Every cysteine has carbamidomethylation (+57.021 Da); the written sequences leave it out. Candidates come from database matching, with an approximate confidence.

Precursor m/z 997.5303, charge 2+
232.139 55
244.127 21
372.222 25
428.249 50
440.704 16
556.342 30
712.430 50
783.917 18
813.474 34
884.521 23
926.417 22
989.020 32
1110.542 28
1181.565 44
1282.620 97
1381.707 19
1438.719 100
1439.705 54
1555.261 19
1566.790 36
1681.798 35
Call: ALKDKGVTAIAYETVSDGR
Match probability: 0.90
PTMs: none | Theoretical neutral mass: 1993.0480 Da | Precursor mass error: -1.0 ppm | Explained intensity: 85% | Bond coverage: 8 of 18 | Protein: Alanine dehydrogenase (BATR1942_13785, A0ABM5M0W5) | Organism: Bacillus atrophaeus | Precursor neutral mass: 1993.046 Da
Peaks accounted for:
232.139 55 y2+
244.127 21 int. KD
372.222 25 int. KDK
428.249 50 b4+
440.704 16 ?
556.342 30 b5+
712.430 50 b7+
783.917 18 y15++
813.474 34 b8+
884.521 23 b9+
926.417 22 y8+
989.020 32 parent-NH3++
1110.542 28 y10+
1181.565 44 y11+
1282.620 97 y12+
1381.707 19 y13+
1438.719 100 y14+
1439.705 54 ?
1555.261 19 ?
1566.790 36 y15+
1681.798 35 ?

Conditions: This sample is of Bacillus atrophaeus ATCC 9372 origin. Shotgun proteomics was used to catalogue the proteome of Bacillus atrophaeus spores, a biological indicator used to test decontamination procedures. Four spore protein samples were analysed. The sample: strain: ATCC 9372; material: spores; extract: SDS-PAGE single band, trypsin digest. Proteolytic enzyme: trypsin. Instrument used: Q Exactive HF.